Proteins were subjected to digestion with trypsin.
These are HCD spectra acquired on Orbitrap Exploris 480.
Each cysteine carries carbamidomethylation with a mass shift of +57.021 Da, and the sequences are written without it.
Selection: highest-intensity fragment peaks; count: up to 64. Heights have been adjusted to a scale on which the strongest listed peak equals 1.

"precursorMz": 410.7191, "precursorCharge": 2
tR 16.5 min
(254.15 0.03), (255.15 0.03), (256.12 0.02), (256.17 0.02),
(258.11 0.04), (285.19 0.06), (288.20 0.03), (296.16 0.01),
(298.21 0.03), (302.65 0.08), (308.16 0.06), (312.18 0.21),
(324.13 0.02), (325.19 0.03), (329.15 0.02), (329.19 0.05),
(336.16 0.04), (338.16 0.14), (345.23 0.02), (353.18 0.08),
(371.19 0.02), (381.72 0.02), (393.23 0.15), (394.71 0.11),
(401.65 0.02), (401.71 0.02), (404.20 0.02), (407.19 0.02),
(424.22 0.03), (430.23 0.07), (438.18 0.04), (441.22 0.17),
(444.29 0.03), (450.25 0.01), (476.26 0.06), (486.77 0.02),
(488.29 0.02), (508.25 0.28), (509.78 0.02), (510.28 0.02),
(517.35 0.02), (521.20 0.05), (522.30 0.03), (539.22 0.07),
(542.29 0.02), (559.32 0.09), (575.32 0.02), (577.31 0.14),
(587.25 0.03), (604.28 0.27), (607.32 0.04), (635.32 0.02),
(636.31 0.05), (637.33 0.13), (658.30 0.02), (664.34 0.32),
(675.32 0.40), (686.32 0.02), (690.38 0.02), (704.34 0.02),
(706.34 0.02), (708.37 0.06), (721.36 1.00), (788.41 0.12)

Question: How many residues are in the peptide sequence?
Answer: 8 amino acid residues.

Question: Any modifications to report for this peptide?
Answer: No.

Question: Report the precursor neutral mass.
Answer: 819.424 Da [(m/z − 1.00728) × 2].

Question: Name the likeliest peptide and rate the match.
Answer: VGGVDFAR (very strong, 99%)

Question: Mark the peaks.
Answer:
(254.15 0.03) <?>, (255.15 0.03) <?>, (256.12 0.02) <?>, (256.17 0.02) <?>,
(258.11 0.04) <?>, (285.19 0.06) <?>, (288.20 0.03) <?>, (296.16 0.01) <?>,
(298.21 0.03) <?>, (302.65 0.08) <?>, (308.16 0.06) <?>, (312.18 0.21) <?>,
(324.13 0.02) <?>, (325.19 0.03) <?>, (329.15 0.02) <GGVD internal>, (329.19 0.05) <?>,
(336.16 0.04) <?>, (338.16 0.14) <?>, (345.23 0.02) <?>, (353.18 0.08) <?>,
(371.19 0.02) <?>, (381.72 0.02) <?>, (393.23 0.15) <y3>, (394.71 0.11) <?>,
(401.65 0.02) <?>, (401.71 0.02) <parent-H2O^2>, (404.20 0.02) <?>, (407.19 0.02) <?>,
(424.22 0.03) <?>, (430.23 0.07) <?>, (438.18 0.04) <?>, (441.22 0.17) <?>,
(444.29 0.03) <?>, (450.25 0.01) <?>, (476.26 0.06) <?>, (486.77 0.02) <?>,
(488.29 0.02) <?>, (508.25 0.28) <y4>, (509.78 0.02) <?>, (510.28 0.02) <?>,
(517.35 0.02) <?>, (521.20 0.05) <?>, (522.30 0.03) <?>, (539.22 0.07) <?>,
(542.29 0.02) <?>, (559.32 0.09) <?>, (575.32 0.02) <?>, (577.31 0.14) <?>,
(587.25 0.03) <?>, (604.28 0.27) <?>, (607.32 0.04) <y5>, (635.32 0.02) <?>,
(636.31 0.05) <?>, (637.33 0.13) <?>, (658.30 0.02) <?>, (664.34 0.32) <y6>,
(675.32 0.40) <?>, (686.32 0.02) <?>, (690.38 0.02) <?>, (704.34 0.02) <y7-NH3>,
(706.34 0.02) <?>, (708.37 0.06) <?>, (721.36 1.00) <y7>, (788.41 0.12) <?>
Probably mixed in: EQLALAYEHR (3+, m/z 410.55): b2 258.11, y2 312.18, b3 371.19, y3 441.22, y4 604.28, y5 675.32, y6 788.41